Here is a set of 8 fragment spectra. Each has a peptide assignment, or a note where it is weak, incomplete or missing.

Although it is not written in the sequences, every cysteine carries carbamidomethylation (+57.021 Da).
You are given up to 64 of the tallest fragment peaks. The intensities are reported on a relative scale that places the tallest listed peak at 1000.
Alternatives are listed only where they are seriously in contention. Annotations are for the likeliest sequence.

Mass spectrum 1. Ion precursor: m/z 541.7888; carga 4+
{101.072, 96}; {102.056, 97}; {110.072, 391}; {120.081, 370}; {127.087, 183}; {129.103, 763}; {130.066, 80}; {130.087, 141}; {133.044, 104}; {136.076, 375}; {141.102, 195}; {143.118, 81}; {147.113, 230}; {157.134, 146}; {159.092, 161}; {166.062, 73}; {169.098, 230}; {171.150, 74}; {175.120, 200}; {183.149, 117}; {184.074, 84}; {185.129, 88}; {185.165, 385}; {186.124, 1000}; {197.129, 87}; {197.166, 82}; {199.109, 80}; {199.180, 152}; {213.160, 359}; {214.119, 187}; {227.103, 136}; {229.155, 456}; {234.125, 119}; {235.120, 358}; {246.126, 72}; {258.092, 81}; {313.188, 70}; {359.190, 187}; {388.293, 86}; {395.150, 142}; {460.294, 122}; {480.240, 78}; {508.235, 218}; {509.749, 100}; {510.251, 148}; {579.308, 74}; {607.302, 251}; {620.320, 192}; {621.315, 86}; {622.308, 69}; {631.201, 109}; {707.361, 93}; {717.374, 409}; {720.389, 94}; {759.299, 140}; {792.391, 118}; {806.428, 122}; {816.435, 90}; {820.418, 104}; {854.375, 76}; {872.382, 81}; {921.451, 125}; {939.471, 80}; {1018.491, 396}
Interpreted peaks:
y1: 147.11
y3: 388.29
y6: 792.39
y8: 1018.49
y8^2: 509.75
b2: 214.12
b3: 313.19
y1-H2O: 129.10
y1-NH3: 130.09
a2: 186.12
int(PHC): 395.15
int(IPHC): 508.24
int(HCLV): 510.25
int(PHCLV): 607.30
int(PECED): 631.20
int(PECEDK): 759.30
imm E: 102.06
imm H: 110.07
imm C(cam): 133.04
Rank 1: NVVLIPHCLVPECEDKIK picked at isotope +1, 0.90

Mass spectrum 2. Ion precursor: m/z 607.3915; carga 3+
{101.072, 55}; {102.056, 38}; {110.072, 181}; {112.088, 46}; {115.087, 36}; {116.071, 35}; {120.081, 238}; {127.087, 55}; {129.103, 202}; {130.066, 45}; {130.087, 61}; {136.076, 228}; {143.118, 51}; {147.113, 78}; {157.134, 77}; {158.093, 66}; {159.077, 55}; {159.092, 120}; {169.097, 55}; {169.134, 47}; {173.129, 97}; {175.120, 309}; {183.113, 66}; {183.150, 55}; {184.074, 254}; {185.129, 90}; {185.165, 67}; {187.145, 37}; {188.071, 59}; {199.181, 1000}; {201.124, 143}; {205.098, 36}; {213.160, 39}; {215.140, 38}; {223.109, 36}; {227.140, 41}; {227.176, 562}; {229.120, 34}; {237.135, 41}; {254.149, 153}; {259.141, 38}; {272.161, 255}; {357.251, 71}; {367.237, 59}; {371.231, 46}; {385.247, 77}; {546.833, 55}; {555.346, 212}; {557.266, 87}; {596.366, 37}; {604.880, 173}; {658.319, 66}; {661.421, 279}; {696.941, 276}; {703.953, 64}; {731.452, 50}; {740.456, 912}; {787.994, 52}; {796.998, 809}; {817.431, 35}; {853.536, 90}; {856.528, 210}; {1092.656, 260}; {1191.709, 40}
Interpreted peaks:
y1: 175.12
y8: 856.53
y10^2: 555.35
y11^2: 604.88
y12^2: 661.42
y13^2: 696.94
y14^2: 740.46
y15^2: 797.00
y16^2: 853.54
b2: 227.18
y1-NH3: 158.09
y2-NH3: 259.14
y10-NH3: 1092.66
y10-NH3^2: 546.83
y11-NH3^2: 596.37
y14-H2O^2: 731.45
y15-H2O^2: 787.99
a2: 199.18
int(AI-CO): 157.13
int(SA): 159.08
int(IS-CO): 173.13
int(IS-H2O): 183.11
int(AI): 185.13
int(IV-CO): 185.17
int(IS): 201.12
int(IV): 213.16
int(ISA-H2O): 254.15
int(ISA): 272.16
int(SAIV): 371.23
int(LISA): 385.25
imm R-NH3: 112.09
Rank 1: LLISAIVPRPIALVSTR picked at isotope +1, 0.99

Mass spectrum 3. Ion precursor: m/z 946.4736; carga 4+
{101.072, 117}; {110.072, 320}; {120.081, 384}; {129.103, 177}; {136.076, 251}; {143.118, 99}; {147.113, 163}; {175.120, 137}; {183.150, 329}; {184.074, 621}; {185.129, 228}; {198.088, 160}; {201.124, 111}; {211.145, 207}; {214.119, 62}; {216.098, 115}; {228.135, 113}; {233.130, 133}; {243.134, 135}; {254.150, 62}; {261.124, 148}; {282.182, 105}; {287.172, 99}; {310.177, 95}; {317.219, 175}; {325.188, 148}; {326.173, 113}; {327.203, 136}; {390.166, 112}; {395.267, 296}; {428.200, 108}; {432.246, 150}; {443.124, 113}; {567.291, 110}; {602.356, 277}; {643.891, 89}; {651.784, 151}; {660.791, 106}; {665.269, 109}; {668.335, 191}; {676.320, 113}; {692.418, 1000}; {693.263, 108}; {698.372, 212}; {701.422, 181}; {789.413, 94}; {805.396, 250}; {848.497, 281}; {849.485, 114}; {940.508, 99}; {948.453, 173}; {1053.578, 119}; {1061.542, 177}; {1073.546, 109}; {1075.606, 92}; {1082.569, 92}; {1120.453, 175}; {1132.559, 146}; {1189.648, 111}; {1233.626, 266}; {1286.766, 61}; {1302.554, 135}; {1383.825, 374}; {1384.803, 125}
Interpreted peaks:
y1: 147.11
y3: 317.22
y4: 432.25
y6: 602.36
y7: 701.42
y8: 848.50
y10: 1075.61
y11: 1189.65
b3: 216.10
y1-H2O: 129.10
b3-H2O: 198.09
int(AVG): 228.14
int(NIP): 325.19
int(PYE): 390.17
imm F: 120.08
imm Y: 136.08
Rank 1: GSAVGEPSACLFIGNIPYETTDAELNNIFVGIDGLK picked at isotope +1, 0.80; or GSAVGEPSACLFIGN[Deamidated]IPYETTDAELNNIFVGIDGLK, 0.05
Deamidation and a 13C precursor both add about 1 Da.

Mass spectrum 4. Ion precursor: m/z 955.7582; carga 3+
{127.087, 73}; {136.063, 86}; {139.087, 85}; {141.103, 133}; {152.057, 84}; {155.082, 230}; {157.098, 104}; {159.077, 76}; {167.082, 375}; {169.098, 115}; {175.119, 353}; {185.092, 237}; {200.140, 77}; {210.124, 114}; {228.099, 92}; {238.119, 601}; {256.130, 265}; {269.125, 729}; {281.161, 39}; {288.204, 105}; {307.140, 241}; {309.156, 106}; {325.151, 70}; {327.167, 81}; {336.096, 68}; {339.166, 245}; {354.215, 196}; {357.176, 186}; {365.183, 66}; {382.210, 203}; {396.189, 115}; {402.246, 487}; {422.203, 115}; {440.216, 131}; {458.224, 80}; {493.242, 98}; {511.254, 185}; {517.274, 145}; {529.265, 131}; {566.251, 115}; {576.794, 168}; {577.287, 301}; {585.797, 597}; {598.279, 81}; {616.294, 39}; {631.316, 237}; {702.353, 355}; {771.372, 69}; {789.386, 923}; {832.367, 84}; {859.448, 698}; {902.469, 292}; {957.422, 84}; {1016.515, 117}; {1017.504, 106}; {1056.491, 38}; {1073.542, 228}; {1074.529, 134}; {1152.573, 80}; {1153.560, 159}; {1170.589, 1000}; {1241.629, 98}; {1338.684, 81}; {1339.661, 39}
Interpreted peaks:
y1: 175.12
y2: 288.20
y3: 402.25
y4: 517.27
y5: 631.32
y6: 702.35
y7: 789.39
y8: 902.47
y9: 1016.52
y10: 1073.54
y11: 1170.59
y11^2: 585.80
y12: 1241.63
y13: 1338.68
b2: 185.09
b3: 256.13
b4: 357.18
b5: 458.22
b6: 529.27
b7: 616.29
b9: 832.37
y7-H2O: 771.37
y11-H2O: 1152.57
y11-NH3: 1153.56
y11-H2O^2: 576.79
y11-NH3^2: 577.29
b2-H2O: 167.08
b3-H2O: 238.12
b4-H2O: 339.17
b5-H2O: 440.22
b6-H2O: 511.25
b7-H2O: 598.28
a2: 157.10
int(PG-CO): 127.09
int(PA-CO): 141.10
int(PG): 155.08
int(SA): 159.08
int(PA): 169.10
int(PGN): 269.13
int(AS[Phospho]P): 336.10
int(PGNL): 382.21
Rank 1: PSATTASTN[Deamidated]GANGASAS[Phospho]PAPGNLSANDNIR, 0.85; or PSATTASTNGAN[Deamidated]GASAS[Phospho]PAPGNLSANDNIR, 0.05

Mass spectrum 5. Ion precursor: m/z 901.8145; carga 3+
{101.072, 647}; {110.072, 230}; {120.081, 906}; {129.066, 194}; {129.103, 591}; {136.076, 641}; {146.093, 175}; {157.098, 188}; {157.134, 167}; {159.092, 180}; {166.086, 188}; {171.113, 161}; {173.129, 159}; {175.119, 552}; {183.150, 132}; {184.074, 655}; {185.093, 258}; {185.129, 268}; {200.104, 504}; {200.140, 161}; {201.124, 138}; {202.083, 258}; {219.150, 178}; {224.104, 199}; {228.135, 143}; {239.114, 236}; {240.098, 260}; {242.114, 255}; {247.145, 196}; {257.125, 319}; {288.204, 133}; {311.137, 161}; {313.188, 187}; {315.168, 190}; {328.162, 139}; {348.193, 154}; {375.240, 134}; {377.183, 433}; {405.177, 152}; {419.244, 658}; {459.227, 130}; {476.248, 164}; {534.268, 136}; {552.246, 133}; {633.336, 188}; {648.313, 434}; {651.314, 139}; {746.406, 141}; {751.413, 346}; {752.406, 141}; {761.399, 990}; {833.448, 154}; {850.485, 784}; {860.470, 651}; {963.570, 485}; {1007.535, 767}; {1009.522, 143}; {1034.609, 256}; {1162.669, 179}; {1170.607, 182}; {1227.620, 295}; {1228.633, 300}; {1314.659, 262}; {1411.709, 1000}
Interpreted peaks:
y1: 175.12
y2: 288.20
y3: 419.24
y4: 534.27
y5: 648.31
y6: 761.40
y7: 860.47
y8: 1007.54
y9: 1170.61
y10: 1227.62
y11: 1314.66
y12: 1411.71
b3: 375.24
b6: 751.41
b7: 850.49
b8: 963.57
b9: 1034.61
b10: 1162.67
b7-NH3: 833.45
int(PS-CO): 157.10
int(LA-CO): 157.13
int(PS): 185.09
int(LA): 185.13
int(AQ): 200.10
int(VQ-CO): 200.14
int(FV-CO): 219.15
int(PSG-H2O): 224.10
int(VQ): 228.14
int(PSG): 242.11
int(FV): 247.15
int(QQ): 257.13
int(LAQ): 313.19
int(AQQ): 328.16
int(TFV): 348.19
int(QTF): 377.18
int(PSGY): 405.18
int(FVQT): 476.25
int(PSGYF): 552.25
int(PSGYFV): 651.31
imm Q: 101.07
imm F: 120.08
imm Y: 136.08
y10 isotope: 1228.63
Rank 1: KFVQTFVLAQQPSGYFVLNDMLR picked at isotope +2, 0.98

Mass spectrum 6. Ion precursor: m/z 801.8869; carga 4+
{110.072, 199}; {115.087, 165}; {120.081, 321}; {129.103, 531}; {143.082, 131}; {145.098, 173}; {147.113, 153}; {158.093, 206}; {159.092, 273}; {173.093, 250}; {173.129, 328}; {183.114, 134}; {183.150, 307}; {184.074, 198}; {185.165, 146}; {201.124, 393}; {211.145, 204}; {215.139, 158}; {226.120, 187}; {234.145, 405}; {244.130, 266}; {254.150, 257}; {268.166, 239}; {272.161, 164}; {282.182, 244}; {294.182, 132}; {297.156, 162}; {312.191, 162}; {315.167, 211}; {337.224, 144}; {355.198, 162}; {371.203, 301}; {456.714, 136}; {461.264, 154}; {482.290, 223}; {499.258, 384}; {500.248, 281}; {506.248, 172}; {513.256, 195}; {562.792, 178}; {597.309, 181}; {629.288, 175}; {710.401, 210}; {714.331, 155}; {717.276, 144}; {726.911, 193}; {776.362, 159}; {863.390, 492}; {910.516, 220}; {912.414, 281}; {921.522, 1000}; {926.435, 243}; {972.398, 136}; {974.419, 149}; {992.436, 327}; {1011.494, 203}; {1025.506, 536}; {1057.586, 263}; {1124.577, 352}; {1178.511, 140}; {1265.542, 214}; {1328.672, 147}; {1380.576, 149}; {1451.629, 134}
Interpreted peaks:
y1: 147.11
y2: 234.15
y3: 371.20
y4: 500.25
y5: 629.29
y6: 776.36
y7: 863.39
y8: 992.44
y9: 1178.51
y10: 1265.54
y11: 1380.58
y12: 1451.63
b2: 201.12
b10: 926.44
b11: 1025.51
b11^2: 513.26
b12: 1124.58
b12^2: 562.79
y1-H2O: 129.10
y8-H2O: 974.42
b2-H2O: 183.11
b6-H2O: 499.26
a2: 173.13
int(AA-CO): 115.09
int(AA): 143.08
int(TA-CO): 145.10
int(TA): 173.09
int(IT): 215.14
int(TAA-H2O): 226.12
int(TAA): 244.13
int(LSA-H2O): 254.15
int(LSA): 272.16
int(TAAA): 315.17
imm H: 110.07
imm F: 120.08
imm W: 159.09
Rank 1: ISGTTGHSQGVVLSAITAAADSWESFEEHSK picked at isotope +2, 0.99

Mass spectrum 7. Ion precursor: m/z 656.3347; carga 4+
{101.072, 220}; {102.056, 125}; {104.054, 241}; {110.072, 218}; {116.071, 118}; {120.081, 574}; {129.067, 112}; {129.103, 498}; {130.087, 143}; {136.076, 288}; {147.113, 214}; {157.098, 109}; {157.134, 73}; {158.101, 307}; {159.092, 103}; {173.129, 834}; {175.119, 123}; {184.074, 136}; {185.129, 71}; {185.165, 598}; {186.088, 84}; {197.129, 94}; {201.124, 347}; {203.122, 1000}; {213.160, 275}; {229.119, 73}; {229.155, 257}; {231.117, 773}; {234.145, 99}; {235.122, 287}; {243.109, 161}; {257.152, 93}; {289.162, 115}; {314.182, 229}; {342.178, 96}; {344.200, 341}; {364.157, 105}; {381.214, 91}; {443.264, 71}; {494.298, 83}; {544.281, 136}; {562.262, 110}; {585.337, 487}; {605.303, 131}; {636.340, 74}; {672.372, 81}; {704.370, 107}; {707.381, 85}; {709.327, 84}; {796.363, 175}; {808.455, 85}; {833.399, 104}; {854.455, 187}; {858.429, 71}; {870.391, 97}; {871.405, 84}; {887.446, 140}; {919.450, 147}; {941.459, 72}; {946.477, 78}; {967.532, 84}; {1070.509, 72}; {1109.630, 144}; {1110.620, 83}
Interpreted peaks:
y1: 147.11
y2: 234.15
y3: 381.21
y4: 544.28
y5: 672.37
y7: 858.43
y15^2: 919.45
b2: 231.12
b3: 344.20
b4: 443.26
y1-H2O: 129.10
y1-NH3: 130.09
y9-CH4SO: 1070.51
y15-CH4SO^2: 887.45
a2: 203.12
int(GAG): 186.09
int(GAGG): 243.11
int(PHEQL): 605.30
int(PHEQLV): 704.37
imm Q: 101.07
imm E: 102.06
imm M: 104.05
imm H: 110.07
imm F: 120.08
imm Y: 136.08
Rank 1: MVLVGAGGVPHEQLVEM[Oxidation]ADKYFSK picked at isotope +1, 0.90

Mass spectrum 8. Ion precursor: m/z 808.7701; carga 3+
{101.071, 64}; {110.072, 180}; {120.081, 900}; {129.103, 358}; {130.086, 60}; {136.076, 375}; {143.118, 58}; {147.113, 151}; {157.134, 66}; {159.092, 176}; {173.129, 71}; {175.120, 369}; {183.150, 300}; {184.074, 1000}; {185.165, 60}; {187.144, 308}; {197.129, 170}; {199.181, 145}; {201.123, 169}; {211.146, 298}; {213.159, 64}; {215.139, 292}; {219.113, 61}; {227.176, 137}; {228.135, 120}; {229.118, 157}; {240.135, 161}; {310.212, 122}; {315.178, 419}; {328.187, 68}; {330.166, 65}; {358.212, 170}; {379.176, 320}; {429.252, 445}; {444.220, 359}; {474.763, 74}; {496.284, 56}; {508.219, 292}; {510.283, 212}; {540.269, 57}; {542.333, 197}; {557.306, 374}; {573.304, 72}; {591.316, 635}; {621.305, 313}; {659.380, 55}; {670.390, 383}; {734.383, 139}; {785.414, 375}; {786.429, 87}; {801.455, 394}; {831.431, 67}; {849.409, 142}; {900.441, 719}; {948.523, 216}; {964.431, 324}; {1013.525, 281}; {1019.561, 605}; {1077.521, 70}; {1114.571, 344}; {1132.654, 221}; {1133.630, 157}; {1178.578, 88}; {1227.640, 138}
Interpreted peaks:
y1: 175.12
y3: 379.18
y4: 508.22
y5: 621.31
y6: 734.38
y7: 849.41
y8: 964.43
y9: 1077.52
y10: 1178.58
b5: 591.32
b7: 801.46
b8: 948.52
b8^2: 474.76
b9: 1019.56
b9^2: 510.28
b10: 1132.65
y3-CH4SO: 315.18
y4-CH4SO: 444.22
y5-CH4SO: 557.31
y6-CH4SO: 670.39
y7-CH4SO: 785.41
y8-CH4SO: 900.44
y9-CH4SO: 1013.53
y10-CH4SO: 1114.57
b2-H2O: 240.14
b5-H2O: 573.30
int(TLD): 330.17
int(PIF): 358.21
int(PIFA): 429.25
int(PIFAI): 542.33
imm F: 120.08
imm Y: 136.08
Rank 1: KEYGIPIFAILTLDDIIEGM[Oxidation]R picked at isotope +1, 0.99

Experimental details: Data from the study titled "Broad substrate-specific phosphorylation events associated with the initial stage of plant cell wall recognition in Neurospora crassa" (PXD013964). The specimen is from Neurospora crassa. The digestion used trypsin. Acquisition was done on Q Exactive.